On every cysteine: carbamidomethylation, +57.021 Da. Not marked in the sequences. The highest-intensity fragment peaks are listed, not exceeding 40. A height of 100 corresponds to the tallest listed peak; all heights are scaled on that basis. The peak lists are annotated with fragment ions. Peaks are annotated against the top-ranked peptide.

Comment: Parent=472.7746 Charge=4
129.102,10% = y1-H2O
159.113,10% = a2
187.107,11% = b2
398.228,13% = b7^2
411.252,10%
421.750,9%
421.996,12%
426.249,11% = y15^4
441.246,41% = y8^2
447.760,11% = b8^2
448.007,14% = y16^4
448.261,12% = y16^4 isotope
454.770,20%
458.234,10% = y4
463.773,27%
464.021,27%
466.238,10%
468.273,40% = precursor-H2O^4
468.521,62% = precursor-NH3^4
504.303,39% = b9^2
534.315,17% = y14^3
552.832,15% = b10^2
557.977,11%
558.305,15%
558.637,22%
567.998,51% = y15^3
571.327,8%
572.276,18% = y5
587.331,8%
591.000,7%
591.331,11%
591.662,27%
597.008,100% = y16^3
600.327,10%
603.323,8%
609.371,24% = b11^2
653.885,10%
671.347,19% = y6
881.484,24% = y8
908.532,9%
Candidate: VSTHLRTVIPIVNHSSK [99%]
Error: +0.1 ppm | Cleavages seen: 10 of 16 | Order not fixed by the main ion series: H4-T7, H14-K17

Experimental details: Fragmented by HCD. The peptides are synthetic standards.